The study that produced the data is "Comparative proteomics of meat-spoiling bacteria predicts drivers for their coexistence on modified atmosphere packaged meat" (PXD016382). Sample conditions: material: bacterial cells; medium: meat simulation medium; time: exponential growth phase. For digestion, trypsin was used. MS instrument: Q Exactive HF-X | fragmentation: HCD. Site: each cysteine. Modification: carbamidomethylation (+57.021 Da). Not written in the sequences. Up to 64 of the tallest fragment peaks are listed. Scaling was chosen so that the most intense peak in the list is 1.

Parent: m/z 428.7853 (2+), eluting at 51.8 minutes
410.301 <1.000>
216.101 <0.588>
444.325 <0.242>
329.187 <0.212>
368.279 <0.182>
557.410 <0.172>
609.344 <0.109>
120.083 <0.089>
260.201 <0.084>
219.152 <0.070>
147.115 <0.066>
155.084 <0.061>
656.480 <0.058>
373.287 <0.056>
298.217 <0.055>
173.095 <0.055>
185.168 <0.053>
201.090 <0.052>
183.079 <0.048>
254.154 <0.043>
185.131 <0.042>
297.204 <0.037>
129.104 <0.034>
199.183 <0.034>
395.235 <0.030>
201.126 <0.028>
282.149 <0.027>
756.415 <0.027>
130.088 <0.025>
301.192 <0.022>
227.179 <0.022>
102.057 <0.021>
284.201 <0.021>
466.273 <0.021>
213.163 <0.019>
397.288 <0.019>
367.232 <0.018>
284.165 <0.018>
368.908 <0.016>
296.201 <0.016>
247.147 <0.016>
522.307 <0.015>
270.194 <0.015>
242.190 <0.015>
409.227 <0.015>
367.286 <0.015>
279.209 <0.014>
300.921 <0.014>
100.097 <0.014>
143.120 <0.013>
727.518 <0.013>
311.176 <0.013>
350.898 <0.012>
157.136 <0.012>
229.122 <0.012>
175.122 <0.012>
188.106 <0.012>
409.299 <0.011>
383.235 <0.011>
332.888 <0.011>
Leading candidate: EAVIALLK
Est. probability: 99%
Mods: none; Calculated mass: 855.5430 Da; Precursor mass error: +15.3 ppm; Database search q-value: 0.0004
Annotated peaks: 147.115 (y1), 260.201 (y2), 373.287 (y3), 444.325 (y4), 557.410 (y5), 279.209 (y5^2+), 656.480 (y6), 727.518 (y7), 201.090 (b2), 129.104 (y1-H2O), 130.088 (y1-NH3), 242.190 (y2-H2O), 183.079 (b2-H2O), 282.149 (b3-H2O), 395.235 (b4-H2O), 466.273 (b5-H2O), 102.057 (a1), 173.095 (a2), 284.201 (int AVI), 298.217 (int IAL), 397.288 (int VIAL)